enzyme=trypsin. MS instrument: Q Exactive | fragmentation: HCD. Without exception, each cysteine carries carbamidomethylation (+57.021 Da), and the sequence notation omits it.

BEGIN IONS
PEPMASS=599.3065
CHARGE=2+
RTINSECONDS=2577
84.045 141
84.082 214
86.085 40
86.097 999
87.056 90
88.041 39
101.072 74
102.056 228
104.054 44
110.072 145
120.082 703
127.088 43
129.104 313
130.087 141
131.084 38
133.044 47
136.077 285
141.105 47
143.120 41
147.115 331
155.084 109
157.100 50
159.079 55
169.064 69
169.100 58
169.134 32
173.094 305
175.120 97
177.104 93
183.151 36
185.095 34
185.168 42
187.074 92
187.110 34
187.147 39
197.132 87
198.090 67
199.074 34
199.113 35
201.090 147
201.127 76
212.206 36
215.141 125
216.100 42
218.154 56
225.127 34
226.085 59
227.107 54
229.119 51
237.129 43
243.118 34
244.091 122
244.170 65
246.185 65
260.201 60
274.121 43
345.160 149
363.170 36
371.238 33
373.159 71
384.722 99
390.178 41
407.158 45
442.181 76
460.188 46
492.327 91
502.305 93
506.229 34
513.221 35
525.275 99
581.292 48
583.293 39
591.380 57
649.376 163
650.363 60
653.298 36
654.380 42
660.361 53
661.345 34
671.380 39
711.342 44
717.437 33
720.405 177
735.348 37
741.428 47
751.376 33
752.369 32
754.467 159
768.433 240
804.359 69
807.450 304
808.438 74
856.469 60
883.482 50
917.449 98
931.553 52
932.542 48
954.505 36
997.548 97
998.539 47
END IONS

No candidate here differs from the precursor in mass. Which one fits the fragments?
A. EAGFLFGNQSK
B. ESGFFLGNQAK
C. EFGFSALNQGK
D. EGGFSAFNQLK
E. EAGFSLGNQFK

It is D, EGGFSAFNQLK. Totals of matched b and y ions: 2 for A, 2 for B, 2 for C, 9 for D and 2 for E.

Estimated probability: 99%
Matched peaks: 84.045 -> E-H2O immonium; 84.082 -> K-NH3 immonium; 86.097 -> L/I immonium; 87.056 -> N immonium; 101.072 -> Q immonium; 102.056 -> a1; 120.082 -> F immonium; 129.104 -> y1-H2O; 130.087 -> y1-NH3; 147.115 -> y1; 159.079 -> a2; 169.064 -> b2-H2O; 187.074 -> b2; 216.100 -> a3; 226.085 -> b3-H2O; 244.091 -> b3; 260.201 -> y2; 363.170 -> int. GFSA; 371.238 -> y3-NH3; 373.159 -> b4-H2O; 460.188 -> b5-H2O; 502.305 -> y4; 649.376 -> y5; 720.405 -> y6; 807.450 -> y7; 954.505 -> y8